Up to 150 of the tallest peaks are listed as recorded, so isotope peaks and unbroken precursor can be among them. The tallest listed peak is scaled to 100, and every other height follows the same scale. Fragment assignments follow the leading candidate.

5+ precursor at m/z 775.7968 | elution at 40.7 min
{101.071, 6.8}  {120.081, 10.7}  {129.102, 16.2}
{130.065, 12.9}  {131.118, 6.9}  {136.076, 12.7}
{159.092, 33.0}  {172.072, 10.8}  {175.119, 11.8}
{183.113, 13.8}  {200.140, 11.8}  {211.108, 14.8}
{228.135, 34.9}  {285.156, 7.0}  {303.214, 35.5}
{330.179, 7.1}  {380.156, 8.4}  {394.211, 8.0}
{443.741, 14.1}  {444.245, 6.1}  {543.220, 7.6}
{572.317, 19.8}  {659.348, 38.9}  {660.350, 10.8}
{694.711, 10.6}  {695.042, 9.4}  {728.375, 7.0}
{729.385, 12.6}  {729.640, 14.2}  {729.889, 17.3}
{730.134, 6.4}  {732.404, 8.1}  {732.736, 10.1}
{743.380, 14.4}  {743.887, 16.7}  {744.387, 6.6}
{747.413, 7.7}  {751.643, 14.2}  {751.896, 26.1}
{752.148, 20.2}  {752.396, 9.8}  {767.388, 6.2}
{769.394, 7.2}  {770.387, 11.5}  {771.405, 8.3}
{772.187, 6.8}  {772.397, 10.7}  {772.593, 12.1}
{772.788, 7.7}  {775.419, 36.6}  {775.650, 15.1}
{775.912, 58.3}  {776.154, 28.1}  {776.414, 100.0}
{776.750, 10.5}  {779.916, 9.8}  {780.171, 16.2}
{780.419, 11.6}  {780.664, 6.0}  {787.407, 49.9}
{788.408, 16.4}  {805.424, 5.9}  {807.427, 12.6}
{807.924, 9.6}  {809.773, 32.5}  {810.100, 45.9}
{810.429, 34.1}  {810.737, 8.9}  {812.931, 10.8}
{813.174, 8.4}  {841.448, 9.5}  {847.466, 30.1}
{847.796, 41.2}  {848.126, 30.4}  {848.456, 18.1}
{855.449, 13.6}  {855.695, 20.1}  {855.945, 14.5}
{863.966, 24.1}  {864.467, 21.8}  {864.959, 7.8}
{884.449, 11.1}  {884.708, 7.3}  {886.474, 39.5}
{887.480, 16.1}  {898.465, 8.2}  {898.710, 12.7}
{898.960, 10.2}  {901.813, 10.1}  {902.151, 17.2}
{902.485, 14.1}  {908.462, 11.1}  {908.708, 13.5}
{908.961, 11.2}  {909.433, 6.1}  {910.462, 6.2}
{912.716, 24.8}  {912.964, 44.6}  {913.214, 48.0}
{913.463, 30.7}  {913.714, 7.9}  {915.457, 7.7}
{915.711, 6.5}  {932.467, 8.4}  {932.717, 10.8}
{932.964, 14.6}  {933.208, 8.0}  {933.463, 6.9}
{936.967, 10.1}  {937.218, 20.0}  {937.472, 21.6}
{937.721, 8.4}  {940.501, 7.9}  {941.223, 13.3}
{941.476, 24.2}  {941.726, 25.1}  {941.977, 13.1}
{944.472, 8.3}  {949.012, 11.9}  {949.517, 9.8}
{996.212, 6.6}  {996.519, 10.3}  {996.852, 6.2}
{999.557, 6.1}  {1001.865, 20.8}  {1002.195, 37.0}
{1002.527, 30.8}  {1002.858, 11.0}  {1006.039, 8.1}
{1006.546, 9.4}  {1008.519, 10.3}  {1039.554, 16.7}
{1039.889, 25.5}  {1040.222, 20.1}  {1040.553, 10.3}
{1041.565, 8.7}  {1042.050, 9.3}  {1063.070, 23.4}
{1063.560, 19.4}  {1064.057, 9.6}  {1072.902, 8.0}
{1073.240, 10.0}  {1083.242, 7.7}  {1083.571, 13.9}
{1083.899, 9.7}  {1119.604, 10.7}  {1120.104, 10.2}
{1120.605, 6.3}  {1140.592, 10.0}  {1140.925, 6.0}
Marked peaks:
m/z 787.407: y_7
m/z 886.474: y_8
m/z 659.348: y_6
m/z 1002.195: y_27+++ isotope
m/z 303.214: y_2
m/z 228.135: b_2
m/z 159.092: W immonium
m/z 1002.527: y_27+++ 2nd isotope
m/z 1039.889: y_28+++ isotope
m/z 863.966: y_15++
m/z 1063.070: y_19++
m/z 864.467: y_15++ isotope
m/z 1001.865: y_27+++
m/z 1040.222: y_28+++ 2nd isotope
m/z 572.317: y_5
m/z 1039.554: y_28+++
m/z 743.887: y_13++ isotope
m/z 788.408: y_7 isotope
m/z 887.480: y_8 isotope
m/z 211.108: b_2-NH3
m/z 855.945: y_15-NH3++ isotope
m/z 743.380: y_13++
m/z 443.741: y_8++
m/z 1083.571: y_29+++ isotope
m/z 855.449: y_15-NH3++
m/z 136.076: Y immonium
m/z 807.427: y_14++
m/z 772.593: precursor-NH3^5 isotope
m/z 949.012: y_17++
m/z 175.119: y_1
m/z 200.140: a_2
m/z 770.387: y_7-NH3
m/z 1002.858: y_27+++ 3rd isotope
m/z 660.350: y_6 isotope
m/z 1119.604: y_20++
m/z 772.397: precursor-NH3^5
m/z 120.081: F immonium
m/z 1040.553: y_28+++ 3rd isotope
m/z 1120.104: y_20++ isotope
m/z 949.517: y_17++ isotope
m/z 1083.899: y_29+++ 2nd isotope
m/z 807.924: y_14++ isotope
m/z 1006.546: y_18++ isotope
m/z 1006.039: y_18++
m/z 394.211: y_7++
m/z 940.501: y_17-NH3++
m/z 772.788: precursor-NH3^5 2nd isotope
m/z 1083.242: y_29+++
m/z 769.394: y_7-H2O
m/z 330.179: y_6++
m/z 285.156: b_3
m/z 772.187: precursor-H2O^5
m/z 101.071: Q immonium
m/z 744.387: y_13++ 2nd isotope
m/z 1120.605: y_20++ 2nd isotope
m/z 444.245: y_8++ isotope
m/z 999.557: y_9
Top candidate: INGGDGNMIGGRFNAYLNNGILKGENWLVQSGPDKR (confident)
Elemental formula: C168H264N52O52S; Precursor mass error: +3.7 ppm; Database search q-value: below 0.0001; From protein: Putative lipoprotein (Amuc_2001, B2UP41); Protein positions: 422-457; Taxon: Akkermansia muciniphila; Residues whose order the peaks leave open: I1-N2, G4-N7, G10-Y16, G20-I21, G24-W27, G32-D34

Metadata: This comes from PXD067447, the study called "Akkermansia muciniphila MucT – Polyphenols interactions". The sample was prepared from Akkermansia muciniphila ATCC BAA-835. Sample details: strain: MucT (ATCC BAA-835); material: cells; medium: basal medium; treatment: vehicle control; time: 21 h. Peptides were generated by digestion with trypsin. Acquisition: HCD on Orbitrap Exploris 480.